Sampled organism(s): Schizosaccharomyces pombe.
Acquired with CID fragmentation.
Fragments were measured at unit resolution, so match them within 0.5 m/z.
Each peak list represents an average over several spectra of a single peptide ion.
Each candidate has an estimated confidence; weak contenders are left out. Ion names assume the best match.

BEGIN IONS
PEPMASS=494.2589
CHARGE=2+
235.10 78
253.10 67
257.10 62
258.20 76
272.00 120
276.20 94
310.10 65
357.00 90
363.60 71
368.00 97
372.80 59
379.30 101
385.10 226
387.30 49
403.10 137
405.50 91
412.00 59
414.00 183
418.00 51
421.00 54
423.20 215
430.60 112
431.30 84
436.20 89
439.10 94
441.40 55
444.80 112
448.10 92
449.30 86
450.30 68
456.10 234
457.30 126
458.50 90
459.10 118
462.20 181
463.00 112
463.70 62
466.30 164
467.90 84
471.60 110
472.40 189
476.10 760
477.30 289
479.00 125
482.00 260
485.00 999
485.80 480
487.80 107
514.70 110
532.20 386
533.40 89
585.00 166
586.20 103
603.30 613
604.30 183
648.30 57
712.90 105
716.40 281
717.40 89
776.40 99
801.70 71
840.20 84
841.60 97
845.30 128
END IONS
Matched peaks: 403.10 [y3] | 532.20 [y4] | 603.30 [y5] | 716.40 [y6] | 845.30 [y7] | 423.20 [y7²⁺] | 272.00 [b3] | 456.10 [b5] | 257.10 [y2-H2O] | 385.10 [b4 or y3-H2O] | 485.00 [p-H2O²⁺] | 604.30 [y5 13C] | 717.40 [y6 13C]
Candidates, best first:
- AAEIAEQQK (near certain)
Modified residues: none | Monoisotopic mass: 986.5033 Da | Share of listed intensity explained: 37% | Bonds covered: 5 of 8